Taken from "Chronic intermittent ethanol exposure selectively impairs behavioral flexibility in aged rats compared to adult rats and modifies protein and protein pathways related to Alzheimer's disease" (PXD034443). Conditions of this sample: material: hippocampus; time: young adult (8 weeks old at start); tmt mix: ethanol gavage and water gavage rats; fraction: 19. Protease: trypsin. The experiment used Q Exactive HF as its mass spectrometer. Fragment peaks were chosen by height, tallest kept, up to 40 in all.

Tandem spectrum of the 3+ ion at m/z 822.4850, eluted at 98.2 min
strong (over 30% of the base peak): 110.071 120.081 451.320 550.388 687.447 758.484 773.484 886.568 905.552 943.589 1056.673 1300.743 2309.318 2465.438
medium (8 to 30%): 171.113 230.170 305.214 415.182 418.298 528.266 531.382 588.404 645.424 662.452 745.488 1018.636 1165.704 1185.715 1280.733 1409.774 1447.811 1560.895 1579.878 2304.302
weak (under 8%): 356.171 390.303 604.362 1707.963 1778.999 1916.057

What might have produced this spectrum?
[TMTpro]-LLGGQIGLEDFIFAHVK[TMTpro] (0.90) or [TMTpro]-LLGGQLGLEDFIFAHVK[TMTpro] (0.10)

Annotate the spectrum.
773.484 [b5] | 687.447 [y3] | 943.589 [b7] | 451.320 [y1] | 886.568 [b6] | 550.388 [y2] | 905.552 [y5] | 1300.743 [b10] | 758.484 [y4] | 2465.438 [prec] | 110.071 [imm(H)] | 120.081 [imm(F)] | 1056.673 [b8] | 418.298 [b1] | 1447.811 [b11] | 531.382 [b2] | 1018.636 [y6] | 1185.715 [b9] | 1579.878 [y11] | 1165.704 [y7] | 1560.895 [b12] | 645.424 [b4] | 415.182 [GLED internal] | 588.404 [b3] | 1409.774 [y9] | 1280.733 [y8] | 305.214 [intact tag] | 171.113 [LG internal] | 745.488 [a5] | 1916.057 [b15] | 1707.963 [b13] | 390.303 [a1] | 356.171 [FAH internal] | 1778.999 [b14]

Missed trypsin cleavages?
It has none.